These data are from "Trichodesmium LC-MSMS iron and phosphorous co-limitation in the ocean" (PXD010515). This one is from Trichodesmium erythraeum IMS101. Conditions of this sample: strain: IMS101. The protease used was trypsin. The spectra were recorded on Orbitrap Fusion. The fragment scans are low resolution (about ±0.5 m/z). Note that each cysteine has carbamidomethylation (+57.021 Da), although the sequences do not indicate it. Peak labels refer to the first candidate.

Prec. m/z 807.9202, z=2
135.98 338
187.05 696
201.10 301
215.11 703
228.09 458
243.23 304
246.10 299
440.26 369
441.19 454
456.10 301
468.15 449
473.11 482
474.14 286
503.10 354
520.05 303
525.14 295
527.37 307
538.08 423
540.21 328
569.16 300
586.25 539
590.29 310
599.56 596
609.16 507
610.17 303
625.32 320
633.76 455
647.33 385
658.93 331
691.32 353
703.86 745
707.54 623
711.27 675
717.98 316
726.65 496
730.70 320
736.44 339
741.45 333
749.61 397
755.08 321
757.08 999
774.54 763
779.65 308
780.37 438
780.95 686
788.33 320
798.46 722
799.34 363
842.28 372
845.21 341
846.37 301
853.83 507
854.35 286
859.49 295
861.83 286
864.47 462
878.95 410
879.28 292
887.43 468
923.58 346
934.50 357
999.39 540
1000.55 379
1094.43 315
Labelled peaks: y2 246.10; y4 473.11; y5 586.25; y7 798.46; y9 999.39; b2 215.11; y2-H2O 228.09; a2 187.05; y9 iso1 1000.55
Best match: DVLNSSNSPDINLVK
Confidence in the match: 99%
Alternatives: none close
Modified residues: none
Monoisotopic mass: 1613.8261 Da
Mass error: -0.1 ppm
Intensity explained: 18%
Protein match: 5-oxoprolinase (ATP-hydrolyzing) (Tery_1019, Q117C9)
Protein's organism: Trichodesmium erythraeum
Precursor neutral mass: 1613.826 Da
Order taken from the database: D1-V2, L3-S6, N7-S8, P9-D10, N12-L13, V14-K15